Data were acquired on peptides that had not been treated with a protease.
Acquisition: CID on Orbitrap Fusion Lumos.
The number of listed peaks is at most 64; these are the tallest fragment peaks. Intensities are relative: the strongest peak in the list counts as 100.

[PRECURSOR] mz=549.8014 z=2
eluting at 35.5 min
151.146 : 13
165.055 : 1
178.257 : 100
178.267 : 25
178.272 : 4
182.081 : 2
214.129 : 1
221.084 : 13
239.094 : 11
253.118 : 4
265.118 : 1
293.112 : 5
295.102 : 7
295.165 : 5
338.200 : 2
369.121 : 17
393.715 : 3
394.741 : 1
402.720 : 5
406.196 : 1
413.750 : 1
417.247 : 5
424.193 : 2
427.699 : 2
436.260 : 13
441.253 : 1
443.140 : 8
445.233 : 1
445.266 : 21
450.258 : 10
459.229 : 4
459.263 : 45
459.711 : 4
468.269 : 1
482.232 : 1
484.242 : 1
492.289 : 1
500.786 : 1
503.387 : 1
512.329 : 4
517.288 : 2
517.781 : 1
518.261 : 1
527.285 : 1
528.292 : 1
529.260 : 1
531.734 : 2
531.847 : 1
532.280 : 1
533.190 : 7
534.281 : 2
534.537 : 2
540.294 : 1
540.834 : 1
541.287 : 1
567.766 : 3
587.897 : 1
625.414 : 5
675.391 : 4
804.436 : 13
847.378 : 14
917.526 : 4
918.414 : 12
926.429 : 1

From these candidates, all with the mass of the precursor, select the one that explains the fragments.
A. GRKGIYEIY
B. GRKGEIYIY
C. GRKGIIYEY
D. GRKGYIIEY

A
b and y ions that find a matching peak: 10 for A, 8 for B, 7 for C and 7 for D.

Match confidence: 99%
Annotated peaks:
- 182.081: y1
- 214.129: b2
- 295.165: y2
- 338.200: b6^2
- 393.715: b7-18^2
- 402.720: b7^2
- 406.196: y3-18
- 450.258: b8-18^2
- 459.263: b8^2
- 512.329: b5
- 541.287: p-17^2
- 675.391: b6
- 804.436: b7
- 917.526: b8